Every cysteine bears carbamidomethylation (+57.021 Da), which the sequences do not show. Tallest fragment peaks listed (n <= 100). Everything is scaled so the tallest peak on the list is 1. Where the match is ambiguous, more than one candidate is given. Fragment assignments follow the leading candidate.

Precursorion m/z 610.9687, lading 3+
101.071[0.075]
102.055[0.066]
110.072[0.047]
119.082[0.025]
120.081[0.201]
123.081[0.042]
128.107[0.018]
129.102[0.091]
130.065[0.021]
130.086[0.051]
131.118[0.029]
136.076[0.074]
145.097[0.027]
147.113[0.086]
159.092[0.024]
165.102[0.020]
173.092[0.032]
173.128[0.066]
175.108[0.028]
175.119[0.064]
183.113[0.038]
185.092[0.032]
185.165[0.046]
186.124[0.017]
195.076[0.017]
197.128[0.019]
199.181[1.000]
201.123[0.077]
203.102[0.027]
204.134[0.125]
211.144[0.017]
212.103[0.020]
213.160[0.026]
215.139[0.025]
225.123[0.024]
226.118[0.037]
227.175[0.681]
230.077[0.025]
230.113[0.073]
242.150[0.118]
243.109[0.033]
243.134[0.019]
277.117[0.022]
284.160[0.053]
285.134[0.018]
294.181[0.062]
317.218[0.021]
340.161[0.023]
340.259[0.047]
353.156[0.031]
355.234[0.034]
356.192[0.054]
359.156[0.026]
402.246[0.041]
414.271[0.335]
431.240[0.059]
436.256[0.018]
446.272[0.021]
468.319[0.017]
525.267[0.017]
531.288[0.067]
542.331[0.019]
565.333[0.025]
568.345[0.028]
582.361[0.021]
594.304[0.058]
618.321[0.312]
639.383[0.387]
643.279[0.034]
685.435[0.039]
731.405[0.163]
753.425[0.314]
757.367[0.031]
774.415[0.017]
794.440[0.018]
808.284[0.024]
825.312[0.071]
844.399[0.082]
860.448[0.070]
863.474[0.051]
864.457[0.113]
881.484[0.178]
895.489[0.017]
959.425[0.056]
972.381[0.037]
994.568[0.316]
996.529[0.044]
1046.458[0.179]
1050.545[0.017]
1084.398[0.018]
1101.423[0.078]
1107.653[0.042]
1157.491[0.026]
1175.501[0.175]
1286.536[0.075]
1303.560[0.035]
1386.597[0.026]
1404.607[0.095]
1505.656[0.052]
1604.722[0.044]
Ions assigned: y1 +K 147.113 | y2 +F 294.181 | y3 +H 431.240 | y4 +Y 594.304 | y5 +Y 757.367 | y6 +S 844.399 | y7 +D 959.425 | y8 +S 1046.458 | y9 +E 1175.501 | y10 +Q 1303.560 | y11 +T 1404.607 | y12 +T 1505.656 | y13 +V 1604.722 | b2 +II 227.175 | y1-H2O 129.102 | y1-NH3 130.086 | y9-H2O 1157.491 | y10-NH3 1286.536 | y10-H2O++ 643.279 | y11-H2O 1386.597 | a2 199.181 | int VT-CO 173.128 | int TT-CO 175.108 | int VT-H2O 183.113 | int TT-H2O 185.092 | int IV-CO 185.165 | int VT 201.123 | int TT 203.102 | int TQ-H2O 212.103 | int IV 213.160 | int TQ 230.113 | int HF 285.134 | int TQE 359.156 | immonium Q 101.071 | immonium E 102.055 | immonium H 110.072 | immonium F 120.081 | immonium Y 136.076
Top hit: IIVTTQESDSYYHFK - confident, 99%
Molecular formula: C84H123N19O27 | Calculated monoisotopic mass: 1829.8836 Da | Error: +0.4 ppm | Intensity explained: 50% | Bonds covered: 13 of 14 | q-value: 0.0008 | Observed mass: 1829.884 Da | Residues whose order the peaks leave open: none

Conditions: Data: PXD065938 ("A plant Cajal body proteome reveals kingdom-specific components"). In terms of species, the sample is from Nicotiana benthamiana. Protein digestion was performed with trypsin. The peak lists were processed by MaxQuant, which moves fragments of known charge to their 1+ m/z.